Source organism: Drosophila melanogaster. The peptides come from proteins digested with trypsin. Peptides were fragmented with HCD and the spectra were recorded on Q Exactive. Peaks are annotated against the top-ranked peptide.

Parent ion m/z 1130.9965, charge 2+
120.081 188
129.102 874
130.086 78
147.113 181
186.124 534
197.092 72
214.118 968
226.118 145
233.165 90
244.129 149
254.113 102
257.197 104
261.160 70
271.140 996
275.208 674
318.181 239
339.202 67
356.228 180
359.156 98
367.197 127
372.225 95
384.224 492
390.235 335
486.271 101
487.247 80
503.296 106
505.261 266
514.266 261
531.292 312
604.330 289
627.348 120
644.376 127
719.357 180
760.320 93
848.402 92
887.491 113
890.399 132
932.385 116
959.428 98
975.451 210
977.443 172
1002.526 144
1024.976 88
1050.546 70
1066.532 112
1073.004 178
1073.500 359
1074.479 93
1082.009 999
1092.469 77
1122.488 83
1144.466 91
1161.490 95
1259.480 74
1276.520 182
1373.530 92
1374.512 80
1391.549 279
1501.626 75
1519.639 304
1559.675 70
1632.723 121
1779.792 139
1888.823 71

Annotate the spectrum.
| m/z | ion |
|---|---|
| 147.113 | y1 +K |
| 275.208 | y2 +K |
| 390.235 | y3 +D |
| 505.261 | y4 +D |
| 604.330 | y5 +V |
| 719.357 | y6 +D |
| 848.402 | y7 +E |
| 977.443 | y8 +E |
| 1092.469 | y9 +D |
| 214.118 | b2 +NV |
| 271.140 | b3 +G |
| 384.224 | b4 +I |
| 531.292 | b5 +F |
| 644.376 | b6 +I |
| 887.491 | b8 +KD |
| 1002.526 | b9 +D |
| 129.102 | y1-H2O |
| 130.086 | y1-NH3 |
| 257.197 | y2-H2O |
| 372.225 | y3-H2O |
| 487.247 | y4-H2O |
| 959.428 | y8-H2O |
| 1161.490 | y10-H3PO4 |
| 1276.520 | y11-H3PO4 |
| 1391.549 | y12-H3PO4 |
| 1519.639 | y13-H3PO4 |
| 760.320 | y13-H3PO4++ |
| 1632.723 | y14-H3PO4 |
| 1779.792 | y15-H3PO4 |
| 890.399 | y15-H3PO4++ |
| 975.451 | y17-H3PO4++ |
| 197.092 | b2-NH3 |
| 254.113 | b3-NH3 |
| 367.197 | b4-NH3 |
| 514.266 | b5-NH3 |
| 627.348 | b6-NH3 |
| 1559.675 | b14-H3PO4 |
| 1888.823 | b17-H3PO4 |
| 186.124 | a2 |
| 356.228 | a4 |
| 503.296 | a5 |
| 1082.009 | precursor-H3PO4++ |
| 1122.488 | precursor-NH3++ |
| 233.165 | IF-CO internal |
| 244.129 | KD internal |
| 261.160 | IF internal |
| 318.181 | GIF internal |
| 359.156 | KDD internal |
| 120.081 | imm F |

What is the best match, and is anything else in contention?
1. NVGIFIKDDS[Phospho]DEEDVDDKK (confidence 99%)

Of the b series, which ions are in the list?
b2, b3, b4, b5, b6, b8 and b9.

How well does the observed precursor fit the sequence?
The error is 0.0 ppm relative to the theoretical m/z of 1130.9965.

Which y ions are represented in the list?
y1, y2, y3, y4, y5, y6, y7, y8 and y9.

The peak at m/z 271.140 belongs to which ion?
m/z 271.140 is due to b3, that is, the first 3 residues (NVG), charge 1+.